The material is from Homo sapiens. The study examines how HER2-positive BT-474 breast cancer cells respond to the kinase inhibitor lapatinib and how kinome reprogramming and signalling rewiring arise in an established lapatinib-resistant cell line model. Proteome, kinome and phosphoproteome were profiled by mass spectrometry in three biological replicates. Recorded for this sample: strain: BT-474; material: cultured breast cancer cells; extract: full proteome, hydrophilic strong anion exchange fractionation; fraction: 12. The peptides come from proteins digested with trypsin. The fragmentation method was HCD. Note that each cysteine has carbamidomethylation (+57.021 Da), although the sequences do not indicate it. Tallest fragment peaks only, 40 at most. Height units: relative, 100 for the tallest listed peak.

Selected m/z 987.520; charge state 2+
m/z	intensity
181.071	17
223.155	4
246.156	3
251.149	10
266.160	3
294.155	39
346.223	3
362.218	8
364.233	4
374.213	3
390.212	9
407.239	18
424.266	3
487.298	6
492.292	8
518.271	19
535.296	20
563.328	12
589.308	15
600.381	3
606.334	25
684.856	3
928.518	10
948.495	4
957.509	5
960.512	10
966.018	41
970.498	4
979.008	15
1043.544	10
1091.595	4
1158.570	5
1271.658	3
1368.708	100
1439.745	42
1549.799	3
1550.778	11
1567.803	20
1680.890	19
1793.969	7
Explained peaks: 246.156 (y2) | 374.213 (y3) | 487.298 (y4) | 600.381 (y5) | 928.518 (y8) | 1043.544 (y9) | 1158.570 (y10) | 1271.658 (y11) | 1368.708 (y12) | 684.856 (y12^2) | 1439.745 (y13) | 1567.803 (y14) | 1680.890 (y15) | 1793.969 (y16) | 181.071 (b1) | 294.155 (b2) | 407.239 (b3) | 535.296 (b4) | 606.334 (b5) | 1549.799 (y14-H2O) | 1550.778 (y14-NH3) | 518.271 (b4-NH3) | 589.308 (b5-NH3) | 266.160 (a2) | 979.008 (precursor-NH3^2)
Best candidate: (carb)-HLLQAPLDDAQEILQAR - 99%
Elemental formula: C85H140N26O28
Bonds covered: 13 of 16
Organism: Homo sapiens
Stretches of unproven order: A10-E12, A16-R17